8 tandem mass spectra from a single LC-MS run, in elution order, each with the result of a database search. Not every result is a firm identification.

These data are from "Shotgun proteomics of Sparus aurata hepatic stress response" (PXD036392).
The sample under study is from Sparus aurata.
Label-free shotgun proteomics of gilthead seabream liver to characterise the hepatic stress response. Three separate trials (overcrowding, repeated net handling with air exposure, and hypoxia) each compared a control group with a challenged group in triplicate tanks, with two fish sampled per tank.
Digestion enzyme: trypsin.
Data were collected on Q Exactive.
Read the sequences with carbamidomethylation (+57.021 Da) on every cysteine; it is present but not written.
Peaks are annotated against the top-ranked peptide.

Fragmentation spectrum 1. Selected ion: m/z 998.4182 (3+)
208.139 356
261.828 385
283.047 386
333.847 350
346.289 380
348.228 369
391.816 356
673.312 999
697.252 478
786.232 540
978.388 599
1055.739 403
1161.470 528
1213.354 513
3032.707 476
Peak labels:
978.388 → y8
673.312 → b6
Top candidate: KTDEAQPDVKEEEEEEEGEEEEEEK 60%; or anything else 40%
Measured neutral mass: 2992.233 Da

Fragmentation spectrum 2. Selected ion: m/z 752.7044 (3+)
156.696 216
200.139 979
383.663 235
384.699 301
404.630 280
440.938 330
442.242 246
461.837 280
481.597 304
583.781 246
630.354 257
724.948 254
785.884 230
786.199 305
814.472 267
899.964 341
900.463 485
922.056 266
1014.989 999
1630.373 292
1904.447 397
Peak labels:
630.354 → y6
814.472 → y8
899.964 → y17++
1014.989 → y19++
442.242 → y4-H2O
200.139 → a2
900.463 → y17++ M+1
Top candidate: NIDDGTADRPYSHALVAGIDR 60%; or anything else 40%
Measured neutral mass: 2255.091 Da

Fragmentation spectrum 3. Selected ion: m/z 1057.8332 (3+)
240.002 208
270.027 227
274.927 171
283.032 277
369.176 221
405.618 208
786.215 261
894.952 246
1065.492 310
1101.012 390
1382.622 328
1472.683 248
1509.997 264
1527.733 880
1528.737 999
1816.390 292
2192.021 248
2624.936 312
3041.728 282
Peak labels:
1527.733 → y13
1065.492 → y19++
1101.012 → y20++
2192.021 → b22
369.176 → b4-H2O
1528.737 → y13 M+1
Top candidate: EVASEGDALVAGGVCQTPSYLSCKSETEVK 60%; or anything else 40%
Measured neutral mass: 3170.478 Da

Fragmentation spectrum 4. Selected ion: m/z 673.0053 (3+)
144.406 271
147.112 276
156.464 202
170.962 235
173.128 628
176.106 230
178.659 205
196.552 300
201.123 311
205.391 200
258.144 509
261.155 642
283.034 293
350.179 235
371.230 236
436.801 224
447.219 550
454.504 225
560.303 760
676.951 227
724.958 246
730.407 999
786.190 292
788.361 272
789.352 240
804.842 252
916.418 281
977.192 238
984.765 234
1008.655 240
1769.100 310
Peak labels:
147.112 → y1
261.155 → y3
447.219 → y5
560.303 → y6
730.407 → y8
201.123 → b2
258.144 → b3
371.230 → b4
173.128 → a2
Top candidate: SLGLSESGEDVNVGILADGGK 90%
Measured neutral mass: 2015.994 Da
Order not shown by the fragments: S1-L2, S5-V13, G14-I15, A17-D18

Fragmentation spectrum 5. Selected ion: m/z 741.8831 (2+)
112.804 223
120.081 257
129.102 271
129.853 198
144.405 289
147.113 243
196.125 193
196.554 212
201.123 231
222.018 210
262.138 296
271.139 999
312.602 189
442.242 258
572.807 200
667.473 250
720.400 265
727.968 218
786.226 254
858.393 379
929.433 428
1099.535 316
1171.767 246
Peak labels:
147.113 → y1
262.138 → y2
858.393 → y7
929.433 → y8
1099.535 → y10
271.139 → b3
129.102 → a2
120.081 → imm F
Top candidate: VGNLGLATSFFNDK 90%
Measured neutral mass: 1481.752 Da
Order not shown by the fragments: V1-N3, G5-L6, T8-N12

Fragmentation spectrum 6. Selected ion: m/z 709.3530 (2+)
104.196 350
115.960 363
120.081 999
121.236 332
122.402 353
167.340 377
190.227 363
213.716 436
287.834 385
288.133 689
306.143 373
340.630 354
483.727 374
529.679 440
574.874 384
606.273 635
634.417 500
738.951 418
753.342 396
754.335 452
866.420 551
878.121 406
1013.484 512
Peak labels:
606.273 → y5
753.342 → y6
866.420 → y7
1013.484 → y8
306.143 → b3
288.133 → b3-H2O
120.081 → imm F
Top candidate: AFSVFIFNSEEK 90%
Measured neutral mass: 1416.691 Da
Order not shown by the fragments: A1-S3, N8-K12

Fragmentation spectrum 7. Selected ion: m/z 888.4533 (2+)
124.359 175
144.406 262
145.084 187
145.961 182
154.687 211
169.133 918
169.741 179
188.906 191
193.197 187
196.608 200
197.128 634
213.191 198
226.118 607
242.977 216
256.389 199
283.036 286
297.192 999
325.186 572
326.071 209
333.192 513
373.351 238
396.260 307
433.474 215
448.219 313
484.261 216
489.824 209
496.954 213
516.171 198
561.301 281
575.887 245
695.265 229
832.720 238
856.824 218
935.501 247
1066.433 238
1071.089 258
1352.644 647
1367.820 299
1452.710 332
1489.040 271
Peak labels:
333.192 → y2
448.219 → y3
561.301 → y4
935.501 → y7
1352.644 → y11
226.118 → b3
325.186 → b4
297.192 → a4
Top candidate: AGPVVTDNSNFILDWK 90%
Measured neutral mass: 1774.892 Da
Order not shown by the fragments: A1-P3, T6-S9, N10-I12, W15-K16

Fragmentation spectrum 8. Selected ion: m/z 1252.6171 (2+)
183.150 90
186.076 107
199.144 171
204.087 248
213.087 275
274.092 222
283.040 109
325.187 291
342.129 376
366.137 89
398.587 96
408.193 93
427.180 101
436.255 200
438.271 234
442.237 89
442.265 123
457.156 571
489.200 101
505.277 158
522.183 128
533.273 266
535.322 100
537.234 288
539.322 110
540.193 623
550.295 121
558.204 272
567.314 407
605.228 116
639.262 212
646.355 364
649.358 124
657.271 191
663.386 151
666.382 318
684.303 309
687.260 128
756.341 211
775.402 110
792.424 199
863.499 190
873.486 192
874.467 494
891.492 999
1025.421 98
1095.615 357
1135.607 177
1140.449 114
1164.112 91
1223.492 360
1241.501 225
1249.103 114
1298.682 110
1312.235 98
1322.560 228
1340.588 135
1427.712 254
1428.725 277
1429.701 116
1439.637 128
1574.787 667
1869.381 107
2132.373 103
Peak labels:
436.255 → b5
550.295 → b6
663.386 → b7
792.424 → b8
891.492 → b9
1135.607 → b11
1298.682 → b12
1427.712 → b13
1574.787 → b14
533.273 → b6-NH3
646.355 → b7-NH3
775.402 → b8-NH3
873.486 → b9-H2O
874.467 → b9-NH3
863.499 → a9
325.187 → int PLN
342.129 → int PDE
408.193 → int PFY
438.271 → int PLNL
457.156 → int PDED
489.200 → int EFPD
537.234 → int PFYE
558.204 → int PDEDT
567.314 → int PLNLE
657.271 → int PDEDTV
666.382 → int PLNLEV
684.303 → int PFYEF
1428.725 → b13 M+1
Top candidate: GPAPLNLEVPFYEFPDEDTVVVG 90%
Measured neutral mass: 2503.220 Da
Order not shown by the fragments: G1-L5, P10-F11, P15-G23